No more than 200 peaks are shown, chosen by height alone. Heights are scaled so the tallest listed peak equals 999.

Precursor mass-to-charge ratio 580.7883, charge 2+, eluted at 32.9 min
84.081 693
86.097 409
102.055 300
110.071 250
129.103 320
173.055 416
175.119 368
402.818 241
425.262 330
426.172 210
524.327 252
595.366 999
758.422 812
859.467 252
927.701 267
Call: GDETYAVLHR
Confidence: 99%
Next best: none
Precursor mass error: -0.1 ppm; Intensity explained: 72%; Cleavages seen: 7 of 9; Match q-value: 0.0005; Measured neutral mass: 1159.562 Da; Residues whose order the peaks leave open: G1-D2, L8-H9
Ions assigned: 86.097: imm(L/I), 102.055: imm(E), 110.071: imm(H), 173.055: b2, 175.119: y1, 425.262: y3, 524.327: y4, 595.366: y5, 758.422: y6, 859.467: y7

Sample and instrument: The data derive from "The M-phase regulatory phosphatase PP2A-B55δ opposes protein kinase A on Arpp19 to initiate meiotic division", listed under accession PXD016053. Sample species: Xenopus laevis. Digestion protease: trypsin. These spectra were measured on Q Exactive Plus.